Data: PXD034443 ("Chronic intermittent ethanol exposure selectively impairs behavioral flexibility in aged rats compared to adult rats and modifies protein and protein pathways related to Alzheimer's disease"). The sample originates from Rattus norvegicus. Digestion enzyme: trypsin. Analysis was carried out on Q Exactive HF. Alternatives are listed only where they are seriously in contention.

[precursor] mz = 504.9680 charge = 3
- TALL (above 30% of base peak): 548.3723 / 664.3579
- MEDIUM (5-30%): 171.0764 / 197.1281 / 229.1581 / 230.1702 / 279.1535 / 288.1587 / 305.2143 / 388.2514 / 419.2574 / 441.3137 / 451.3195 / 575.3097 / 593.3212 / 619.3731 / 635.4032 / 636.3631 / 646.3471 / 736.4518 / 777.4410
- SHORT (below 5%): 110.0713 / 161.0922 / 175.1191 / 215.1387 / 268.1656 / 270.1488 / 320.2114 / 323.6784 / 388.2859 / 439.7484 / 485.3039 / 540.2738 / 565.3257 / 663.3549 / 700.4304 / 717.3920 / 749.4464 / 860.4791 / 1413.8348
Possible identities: {"[+304.2071]-NSSAITSPK[+304.2071]": "99%"}
PTMs: a TMTpro tag on the N-terminus and a TMTpro tag on K9; Molecular formula: C53[13C]14H115N13[15N]4O21; Intensity explained: 72%; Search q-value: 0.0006; Taxon: Rattus norvegicus
Matched peaks: 548.3723 y2+ | 664.3579 b4+ | 451.3195 y1+ | 593.3212 b3+ | 777.4410 b5+ | 636.3631 a4+ | 575.3097 b3-H2O+ | 305.2143 cleaved tag | 635.4032 y3+ | 736.4518 y4+ | 646.3471 b4-H2O+ | 419.2574 b1+ | 197.1281 int. IT-H2O | 860.4791 b6-H2O+ | 749.4464 a5+ | 565.3257 a3+ | 215.1387 int. IT